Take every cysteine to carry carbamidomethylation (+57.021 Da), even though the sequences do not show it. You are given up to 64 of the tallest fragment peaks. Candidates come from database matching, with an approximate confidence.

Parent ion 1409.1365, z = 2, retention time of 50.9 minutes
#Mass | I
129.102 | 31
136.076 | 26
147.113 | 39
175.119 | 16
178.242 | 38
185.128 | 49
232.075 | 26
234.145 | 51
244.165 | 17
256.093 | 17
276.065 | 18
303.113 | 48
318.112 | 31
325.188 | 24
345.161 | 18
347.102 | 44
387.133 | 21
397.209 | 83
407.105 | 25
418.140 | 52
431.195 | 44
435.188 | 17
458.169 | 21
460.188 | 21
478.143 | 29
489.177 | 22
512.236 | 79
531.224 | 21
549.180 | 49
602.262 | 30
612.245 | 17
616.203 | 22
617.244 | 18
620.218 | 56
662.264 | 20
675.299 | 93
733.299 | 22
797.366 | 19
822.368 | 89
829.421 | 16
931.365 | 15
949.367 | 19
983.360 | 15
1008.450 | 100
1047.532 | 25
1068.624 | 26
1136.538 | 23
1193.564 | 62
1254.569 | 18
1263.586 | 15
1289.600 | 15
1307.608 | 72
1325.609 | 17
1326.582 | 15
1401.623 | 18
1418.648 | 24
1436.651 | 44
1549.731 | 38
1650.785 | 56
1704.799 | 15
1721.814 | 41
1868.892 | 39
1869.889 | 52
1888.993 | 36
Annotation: y1-H2O = 129.102 | Y immonium = 136.076 | y1 = 147.113 | b2 = 185.128 | CA internal = 232.075 | y2 = 234.145 | DC internal = 276.065 | CAA internal = 303.113 | AMD internal = 318.112 | DCA internal = 347.102 | y3 = 397.209 | MDC internal = 407.105 | DCAA internal = 418.140 | b4 = 431.195 | ASEF internal = 435.188 | AMDC internal = 478.143 | y4 = 512.236 | WFYD internal = 612.245 | b6 = 662.264 | y5 = 675.299 | b7 = 733.299 | y6 = 822.368 | b9-H2O = 931.365 | b9 = 949.367 | y7 = 1008.450 | y8 = 1136.538 | y9 = 1193.564 | y10-H2O = 1289.600 | y10 = 1307.608 | y11-H2O = 1418.648 | y11 = 1436.651 | y12 = 1549.731 | y13 = 1650.785 | y14-NH3 = 1704.799 | y14 = 1721.814 | y15 = 1868.892 | y15 13C = 1869.889
Assignment: IAMDCAASEFATLENGKWFYDYSK
Confidence: very strong
Theoretical neutral mass: 2816.2462 Da
Bond coverage: 19 of 23
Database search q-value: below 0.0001
Precursor neutral mass: 2816.258 Da
Order not shown by the fragments: I1-A2, M3-D4, C5-A6, S8-E9

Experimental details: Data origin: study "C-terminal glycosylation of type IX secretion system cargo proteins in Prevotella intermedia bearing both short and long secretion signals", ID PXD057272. The specimen is from Prevotella intermedia ATCC 25611 = DSM 20706. Recorded for this sample: strain: ATCC 25611; medium: brain-heart infusion and tryptic soy broth with hemin, vitamin K and cysteine; time: 24 h growth. The enzyme used for digestion was trypsin. Instrument | Orbitrap Fusion Lumos.